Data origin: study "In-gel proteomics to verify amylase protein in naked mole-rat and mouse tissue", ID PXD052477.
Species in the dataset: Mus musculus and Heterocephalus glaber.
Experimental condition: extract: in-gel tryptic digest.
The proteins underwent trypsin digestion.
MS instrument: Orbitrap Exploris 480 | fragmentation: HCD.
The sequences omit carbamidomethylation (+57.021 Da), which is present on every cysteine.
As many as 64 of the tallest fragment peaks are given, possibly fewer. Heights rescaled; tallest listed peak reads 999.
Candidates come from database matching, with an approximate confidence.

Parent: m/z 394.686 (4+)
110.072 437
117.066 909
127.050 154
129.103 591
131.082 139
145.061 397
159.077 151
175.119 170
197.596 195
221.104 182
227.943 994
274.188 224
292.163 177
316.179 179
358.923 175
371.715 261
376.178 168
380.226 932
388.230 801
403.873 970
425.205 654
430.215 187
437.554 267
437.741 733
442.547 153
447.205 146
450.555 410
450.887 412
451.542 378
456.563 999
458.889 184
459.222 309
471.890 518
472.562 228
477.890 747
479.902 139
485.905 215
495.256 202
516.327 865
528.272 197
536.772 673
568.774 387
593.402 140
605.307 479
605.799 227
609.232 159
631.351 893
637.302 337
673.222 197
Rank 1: GSGTHM(ox)N(deam)DKDKNVR
Confidence: 0.98
Mods: oxidation on M6 and deamidation on N7
Elemental formula: C61H102N22O25S
Calculated monoisotopic mass: 1574.7107 Da
Share of listed intensity explained: 56%
Backbone bonds with an ion: 12 of 13
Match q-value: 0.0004
Taxon: Mus musculus
Measured neutral mass: 1574.715 Da
Order taken from the database: G1-S2
Ion assignments: 110.072 imm. H | 117.066 a(2) | 127.050 b(2)-18 | 131.082 GT-28 internal | 145.061 b(2) | 159.077 GT internal | 175.119 y(1) | 274.188 y(2) | 292.163 y(7)^3 | 316.179 y(5)^2 | 371.715 y(6)-17^2 | 380.226 y(6)^2 | 388.230 y(3) | 425.205 y(10)^3 | 437.741 y(7)^2 | 458.889 y(11)^3 | 477.890 y(12)^3 | 495.256 y(8)^2 | 516.327 y(4) | 536.772 y(9)-64^2 | 568.774 y(9)^2 | 605.307 y(10)-64^2 | 631.351 y(5) | 637.302 y(10)^2